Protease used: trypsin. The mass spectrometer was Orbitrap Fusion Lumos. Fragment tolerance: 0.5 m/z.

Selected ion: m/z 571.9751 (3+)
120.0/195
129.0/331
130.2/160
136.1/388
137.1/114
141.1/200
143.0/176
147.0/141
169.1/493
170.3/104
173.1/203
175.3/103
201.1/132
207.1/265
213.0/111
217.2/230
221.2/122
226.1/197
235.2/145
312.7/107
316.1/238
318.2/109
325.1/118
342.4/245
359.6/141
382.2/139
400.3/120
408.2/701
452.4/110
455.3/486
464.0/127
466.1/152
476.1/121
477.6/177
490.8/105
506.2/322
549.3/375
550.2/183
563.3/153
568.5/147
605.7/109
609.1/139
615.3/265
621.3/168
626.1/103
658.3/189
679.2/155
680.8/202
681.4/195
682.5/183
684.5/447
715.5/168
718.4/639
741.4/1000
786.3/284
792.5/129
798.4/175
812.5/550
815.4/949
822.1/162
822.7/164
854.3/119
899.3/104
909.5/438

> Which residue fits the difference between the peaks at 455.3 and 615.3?
The gap equals 160.0 and corresponds to cysteine (C) with carbamidomethylation, which has a residue mass of 160.0.

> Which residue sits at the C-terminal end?
Arginine (R).

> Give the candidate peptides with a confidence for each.
1. KNVLC(+57.02)GNIPPDLFAR [99%]

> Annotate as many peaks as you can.
120.0 (immonium F), 325.1 (b3-NH3), 359.6 (y6 2+), 408.2 (y7 2+), 455.3 (b4), 506.2 (y4), 615.3 (b5), 621.3 (y5), 718.4 (y6), 786.3 (b7), 815.4 (y7)